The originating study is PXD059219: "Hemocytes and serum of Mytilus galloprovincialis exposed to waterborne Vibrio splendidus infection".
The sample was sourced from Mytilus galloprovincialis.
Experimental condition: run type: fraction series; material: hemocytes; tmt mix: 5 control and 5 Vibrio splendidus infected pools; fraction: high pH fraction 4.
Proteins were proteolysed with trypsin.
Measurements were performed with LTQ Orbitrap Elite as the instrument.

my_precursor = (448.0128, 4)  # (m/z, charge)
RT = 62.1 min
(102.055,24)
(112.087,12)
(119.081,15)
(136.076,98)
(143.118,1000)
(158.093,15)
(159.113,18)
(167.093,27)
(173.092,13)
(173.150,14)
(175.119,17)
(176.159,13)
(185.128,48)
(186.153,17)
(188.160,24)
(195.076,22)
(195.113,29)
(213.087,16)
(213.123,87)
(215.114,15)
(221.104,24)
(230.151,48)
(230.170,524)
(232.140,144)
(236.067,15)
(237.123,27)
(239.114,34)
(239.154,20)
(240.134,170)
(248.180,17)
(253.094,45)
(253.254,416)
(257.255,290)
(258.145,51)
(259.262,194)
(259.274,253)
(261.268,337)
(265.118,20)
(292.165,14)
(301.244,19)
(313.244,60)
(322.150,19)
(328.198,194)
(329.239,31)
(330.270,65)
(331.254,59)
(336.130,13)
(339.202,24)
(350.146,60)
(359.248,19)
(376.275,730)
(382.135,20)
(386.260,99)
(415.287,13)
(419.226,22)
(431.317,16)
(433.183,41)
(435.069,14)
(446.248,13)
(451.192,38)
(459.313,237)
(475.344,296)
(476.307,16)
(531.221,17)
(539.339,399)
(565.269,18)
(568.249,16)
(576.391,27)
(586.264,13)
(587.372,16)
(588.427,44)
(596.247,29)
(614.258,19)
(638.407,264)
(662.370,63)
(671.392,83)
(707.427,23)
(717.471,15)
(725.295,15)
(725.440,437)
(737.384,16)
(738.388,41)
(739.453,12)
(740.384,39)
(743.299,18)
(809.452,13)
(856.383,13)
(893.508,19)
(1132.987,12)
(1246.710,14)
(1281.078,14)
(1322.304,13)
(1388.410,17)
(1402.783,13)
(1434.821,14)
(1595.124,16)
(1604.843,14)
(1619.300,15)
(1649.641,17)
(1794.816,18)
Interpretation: TK(+229.16)PDHTYEIVK(+229.16)
Confidence: confident, 99%
Runners-up: none found
Modified residues: a TMT 6/10/11-plex tag on K2 and a TMT 6/10/11-plex tag on K11 | Formula: C76[13C]8H135N17[15N]2O23 | Theoretical neutral mass: 1788.0187 Da | Error: +1.9 ppm | Cleavages seen: 6 of 10 | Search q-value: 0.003 | Source protein: Malate dehydrogenase (MGAL_10B049307, Q3S892) | Location: 291-301 | Order taken from the database: T1-K2, P3-D4, H5-Y7
Annotation: y1 at 376.28; tag ion at 230.17; b3-NH3 at 539.34; y2 at 475.34; b2 at 459.31; Imm-Y at 136.08; b4 at 671.39; int PDH at 350.15; y3 at 588.43; int PDHT at 451.19; Imm-E at 102.06; y1-NH3 at 359.25; int PDHTY at 614.26; int PDHTYE at 743.30; int HTYE at 531.22; a2 at 431.32; y4 at 717.47; b6-H2O²⁺ at 446.25